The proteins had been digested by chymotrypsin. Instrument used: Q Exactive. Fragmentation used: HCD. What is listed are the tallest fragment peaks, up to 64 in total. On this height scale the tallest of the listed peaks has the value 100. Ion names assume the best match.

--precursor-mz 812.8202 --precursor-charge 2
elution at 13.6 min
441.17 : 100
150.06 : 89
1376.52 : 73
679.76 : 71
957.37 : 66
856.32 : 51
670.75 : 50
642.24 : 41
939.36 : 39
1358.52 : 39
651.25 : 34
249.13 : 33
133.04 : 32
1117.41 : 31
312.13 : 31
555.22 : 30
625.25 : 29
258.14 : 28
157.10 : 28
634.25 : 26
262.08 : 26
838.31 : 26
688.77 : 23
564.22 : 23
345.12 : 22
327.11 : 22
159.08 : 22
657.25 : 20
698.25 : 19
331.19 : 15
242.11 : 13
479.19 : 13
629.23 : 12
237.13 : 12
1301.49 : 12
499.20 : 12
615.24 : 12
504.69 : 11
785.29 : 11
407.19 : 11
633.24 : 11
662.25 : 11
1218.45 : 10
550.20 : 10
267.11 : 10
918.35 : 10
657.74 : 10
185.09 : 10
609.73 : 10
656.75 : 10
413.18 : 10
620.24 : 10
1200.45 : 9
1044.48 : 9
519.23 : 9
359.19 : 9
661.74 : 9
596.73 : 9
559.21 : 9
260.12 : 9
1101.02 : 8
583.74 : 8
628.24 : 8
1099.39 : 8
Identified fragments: 150.06 is y1 +M, 249.13 is y2 +V, 407.19 is y4 +TG, 312.13 is b3 +SSH, 441.17 is b4 +E, 698.25 is b6 +PC(cam), 785.29 is b7 +S, 856.32 is b8 +A, 957.37 is b9 +T, 479.19 is b9++, 1117.41 is b10 +C(cam), 559.21 is b10++, 1218.45 is b11 +T, 609.73 is b11++, 1376.52 is b13 +TG, 688.77 is b13++, 838.31 is b8-H2O, 939.36 is b9-H2O, 1099.39 is b10-H2O, 550.20 is b10-H2O++, 1200.45 is b11-H2O, 1301.49 is b12-H2O, 651.25 is b12-H2O++, 1358.52 is b13-H2O, 679.76 is b13-H2O++, 413.18 is a4, 157.10 is int. GV, 159.08 is int. SA, 242.11 is int. SAT-H2O, 258.14 is int. TGV, 260.12 is int. SAT, 262.08 is int. TC(cam), 267.11 is int. HE, 327.11 is int. PC(cam)S-H2O, 345.12 is int. PC(cam)S, 133.04 is Imm-C(cam)
Sequence: SSHEPC(cam)SATC(cam)TTGVM (very strong, 99%)
Modified residues: carbamidomethylation on C6 and carbamidomethylation on C10; Elemental formula: C62H101N19O26S3; Error: -4.2 ppm; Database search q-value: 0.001; Protein match: ADAMTS-like protein 2 (Adamtsl2, Q7TSK7); Location: 577-591; Species: Mus musculus; Measured neutral mass: 1623.626 Da; Cleavage: one end was not made by the enzyme; Stretches of unproven order: S1-H3, P5-C6, T12-G13